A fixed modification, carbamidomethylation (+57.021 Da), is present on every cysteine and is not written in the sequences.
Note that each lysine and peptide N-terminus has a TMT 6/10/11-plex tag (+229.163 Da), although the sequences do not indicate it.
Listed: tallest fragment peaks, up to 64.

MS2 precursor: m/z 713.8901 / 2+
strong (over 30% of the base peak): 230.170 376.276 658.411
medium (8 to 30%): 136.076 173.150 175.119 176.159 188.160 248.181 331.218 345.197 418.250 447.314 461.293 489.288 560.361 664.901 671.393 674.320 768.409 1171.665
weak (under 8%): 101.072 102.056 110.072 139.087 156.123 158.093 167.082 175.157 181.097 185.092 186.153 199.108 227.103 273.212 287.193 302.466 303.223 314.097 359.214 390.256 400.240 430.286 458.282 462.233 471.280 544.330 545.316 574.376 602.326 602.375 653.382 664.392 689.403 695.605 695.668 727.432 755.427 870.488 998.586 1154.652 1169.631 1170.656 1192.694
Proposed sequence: TSALS[Phospho]PNAK
Confidence: high
Molecular formula: C53[13C]8H106N13[15N]2O21P | Calculated mass: 1425.7634 Da | Measured neutral mass: 1425.766 Da | Residues the ladder does not order: P6-N7
Identified fragments:
y1: 376.276
y2: 447.314
y4: 658.411
b1: 331.218
b2: 418.250
b3: 489.288
b4: 602.375
y2-NH3: 430.286
y3-NH3: 544.330
y5-H3PO4: 727.432
y8-H3PO4: 998.586
b2-H2O: 400.240
b3-H2O: 471.280
b5-H3PO4: 671.393
a1: 303.223
a2: 390.256
a3: 461.293
a4: 574.376
prec-H3PO4++: 664.901
tag ion: 230.170

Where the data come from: In terms of species, the sample is from Homo sapiens. Conditions of this sample: strain: MCF-7; material: cells; mixed conditions: estrogen; estrogen plus rapamycin. Which instrument? Q Exactive.